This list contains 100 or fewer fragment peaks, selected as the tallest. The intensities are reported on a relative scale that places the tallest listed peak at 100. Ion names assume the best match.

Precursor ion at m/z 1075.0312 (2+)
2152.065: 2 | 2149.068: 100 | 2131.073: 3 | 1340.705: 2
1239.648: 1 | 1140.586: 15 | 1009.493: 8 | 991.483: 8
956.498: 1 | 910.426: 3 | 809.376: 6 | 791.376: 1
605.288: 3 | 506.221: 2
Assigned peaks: 506.221: b5 | 605.288: b6 | 809.376: b8 | 910.426: b9 | 956.498: y9 | 991.483: b10-18 | 1009.493: b10 | 1140.586: y11 | 1239.648: y12 | 1340.705: y13 | 2149.068: precursor
Peptide call: TGAFEVGFTVPSPEVANTTPK
ID confidence: 0.90
Close rivals: none found
Modified residues: none | Chemical formula: C97H149N23O32 | Bond coverage: 6 of 20 | From protein: NADH-ubiquinone oxidoreductase 78 kDa subunit, mitochondrial (PDIGIT_LOCUS3980, A0A9W4XGM6) | Species: Periconia digitata | Order not fixed by the main ion series: T1-E5, G7-F8, P11-S12, P13-K21

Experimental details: Sampled organism(s): Periconia digitata. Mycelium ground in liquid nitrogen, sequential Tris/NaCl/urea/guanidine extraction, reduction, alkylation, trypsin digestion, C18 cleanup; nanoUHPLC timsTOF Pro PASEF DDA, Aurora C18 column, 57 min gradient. Recorded for this sample: strain: Y3 (CNCM I-4278); material: mycelium. The digest was prepared with trypsin. The measurements were made on timsTOF Pro.